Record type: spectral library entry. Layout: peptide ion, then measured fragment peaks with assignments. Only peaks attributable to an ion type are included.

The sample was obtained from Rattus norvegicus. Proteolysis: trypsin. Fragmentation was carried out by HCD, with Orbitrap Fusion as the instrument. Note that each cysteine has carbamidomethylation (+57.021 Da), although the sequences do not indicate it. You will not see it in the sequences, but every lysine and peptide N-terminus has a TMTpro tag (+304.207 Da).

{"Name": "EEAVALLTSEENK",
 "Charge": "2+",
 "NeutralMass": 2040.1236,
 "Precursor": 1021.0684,
 "MZ": [305.21,406.26,434.26,451.32,535.30,563.30,565.36,606.34,634.34,694.40,705.41,733.40,804.44,823.45,910.48,917.53,918.53,1011.53,1030.61,1031.61,1124.61,1131.66],
 "abundance": [945,314,678,1000,94,495,393,125,788,141,134,680,779,129,188,430,465,298,266,286,215,84],
 "ion": ["cleaved tag","a1","b1","y1","a2","b2","y2","a3","b3","y3","a4","b4","b5","y4","y5","b6","b6 isotope","y6","b7","b7 isotope","y7","b8"]}
Match probability: 99%

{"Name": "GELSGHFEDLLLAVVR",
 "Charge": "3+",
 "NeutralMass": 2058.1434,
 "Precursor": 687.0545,
 "MZ": [120.08,158.09,167.09,175.12,195.09,257.14,257.16,274.19,285.13,305.21,342.20,356.23,362.24,373.26,392.15,443.24,444.29,455.29,463.28,491.28,516.78,517.28,557.38,576.37,581.30,604.36,629.81,638.81,656.37,670.46,691.39,695.35,720.42,730.40,748.42,751.89,783.54,898.57,1027.61,1174.68,1175.68,1368.76],
 "abundance": [187,48,151,463,151,65,110,62,74,182,59,50,110,68,94,449,219,53,84,441,83,100,235,60,111,223,53,539,49,264,304,141,52,164,1000,58,402,277,450,451,457,100],
 "ion": ["imm(F)","y1-NH3","int GH-CO","y1","int GH","int HF-CO","y2-NH3","y2","int HF","cleaved tag","int DLL","y3-NH3","b1","y3","int FED","b6++","y4","int DLLL","a2","b2","b7++","b7++ isotope","y5","a3","b8++","b3","b9-H2O++","b9++","y11++","y6","b4","b10++","a5","b5-H2O","b5","b11++","y7","y8","y9","y10","y10 isotope","y12"]}
Match probability: 99%

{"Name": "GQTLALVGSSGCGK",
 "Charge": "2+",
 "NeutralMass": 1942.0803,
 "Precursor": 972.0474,
 "MZ": [305.21,362.24,451.32,462.30,490.29,508.34,563.35,573.33,591.34,668.37,676.43,686.42,704.43,725.39,747.47,775.46,812.43,860.55,888.55,899.46,956.48,959.62,987.62,1044.63,1055.55,1131.67,1168.63,1239.67,1453.80],
 "abundance": [320,265,320,140,293,315,121,71,512,95,239,92,585,232,53,1000,227,105,606,139,717,52,433,72,356,52,186,147,45],
 "ion": ["cleaved tag","b1","y1","a2","b2","y2","a3","b3-H2O","b3","y3","a4","b4-H2O","b4","y4","a5","b5","y5","a6","b6","y6","y7","a7","b7","b8","y8","b9","y9","y10","y12"]}
Match probability: 99%

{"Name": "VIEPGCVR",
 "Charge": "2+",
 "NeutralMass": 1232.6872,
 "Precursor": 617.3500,
 "MZ": [155.08,158.09,175.12,232.11,257.16,260.11,274.19,305.21,315.11,376.29,404.28,414.18,417.19,434.22,474.21,489.37,517.37,571.27,588.29,646.41,700.31,717.33,800.48,830.42,932.52,960.51],
 "abundance": [22,65,308,36,47,26,57,122,183,156,303,104,46,24,25,20,183,318,1000,363,29,54,52,138,23,34],
 "ion": ["int PG","y1-NH3","y1","int CV-CO","y2-NH3","int CV","y2","cleaved tag","int PGC","a1","b1","int PGCV","y3-NH3","y3","y4-NH3","a2","b2","y5-NH3","y5","b3","y6-NH3","y6","b5","y7","a6","b6"]}
Match probability: 99%

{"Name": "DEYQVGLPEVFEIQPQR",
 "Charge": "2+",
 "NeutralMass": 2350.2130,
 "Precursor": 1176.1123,
 "MZ": [158.09,175.12,199.11,226.12,227.10,249.12,277.12,286.15,305.21,326.17,383.20,400.23,420.24,511.26,521.29,528.29,549.28,602.28,641.37,684.35,712.35,715.37,770.41,812.41,840.41,911.48,917.48,939.47,996.50,1016.55,1081.58,1109.58,1167.10,1242.65,1355.73,1412.75,1434.74,1511.82,1639.88,1802.95,1931.98],
 "abundance": [40,286,50,145,175,42,46,94,187,222,287,449,654,108,145,140,538,187,428,216,404,90,111,178,896,141,137,438,625,271,167,469,122,1000,165,621,52,204,69,102,79],
 "ion": ["y1-NH3","y1","int PE-CO","int QP","int PE","int FE-CO","int FE","y2-NH3","cleaved tag","int PEV","y3-NH3","y3","b1","y4-NH3","a2","y4","b2","int PEVFE","y5","a3","b3","int PEVFEI","y6","a4","b4","a5","y7","b5","b6","y8","a7","b7","prec-H2O++","y10","y11","y12","b10","y13","y14","y15","y16"]}
Match probability: 99%